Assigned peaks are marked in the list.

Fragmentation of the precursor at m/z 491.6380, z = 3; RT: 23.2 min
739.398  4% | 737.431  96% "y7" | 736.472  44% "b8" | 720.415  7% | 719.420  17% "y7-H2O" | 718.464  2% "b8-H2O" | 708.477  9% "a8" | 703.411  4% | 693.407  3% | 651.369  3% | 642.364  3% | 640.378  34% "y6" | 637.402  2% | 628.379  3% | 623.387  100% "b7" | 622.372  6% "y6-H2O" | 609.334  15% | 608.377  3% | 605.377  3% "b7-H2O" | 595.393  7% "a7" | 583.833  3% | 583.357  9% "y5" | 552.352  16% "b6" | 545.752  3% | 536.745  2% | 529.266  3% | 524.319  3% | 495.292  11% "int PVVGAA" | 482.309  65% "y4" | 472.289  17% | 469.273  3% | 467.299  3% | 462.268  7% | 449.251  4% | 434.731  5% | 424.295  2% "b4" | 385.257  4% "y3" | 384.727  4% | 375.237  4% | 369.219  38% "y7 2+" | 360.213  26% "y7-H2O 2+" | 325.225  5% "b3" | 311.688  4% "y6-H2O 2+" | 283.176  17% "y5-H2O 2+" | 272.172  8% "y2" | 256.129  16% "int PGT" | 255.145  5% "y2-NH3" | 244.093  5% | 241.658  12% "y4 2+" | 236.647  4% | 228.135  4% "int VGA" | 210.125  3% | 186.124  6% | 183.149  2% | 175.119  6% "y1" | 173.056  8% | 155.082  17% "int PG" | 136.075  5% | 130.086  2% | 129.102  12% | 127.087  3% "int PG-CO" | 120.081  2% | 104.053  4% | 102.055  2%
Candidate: KPVVGAAIPGTPLPR, probability 99%
Modified residues: none; Formula: C68H117N19O17; Monoisotopic mass: 1471.8875 Da; Precursor mass error: +3.2 ppm; Share of listed intensity explained: 78%; Cleavages seen: 11 of 14; Protein's organism: Akkermansia muciniphila; Stretches of unproven order: K1-V3, G5-A6

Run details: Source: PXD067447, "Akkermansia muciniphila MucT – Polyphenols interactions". Sample species: Akkermansia muciniphila ATCC BAA-835. The sample: strain: MucT (ATCC BAA-835); material: cells; medium: basal medium; treatment: vehicle control; time: 21 h. The proteins underwent trypsin digestion. Acquisition: HCD on Orbitrap Exploris 480.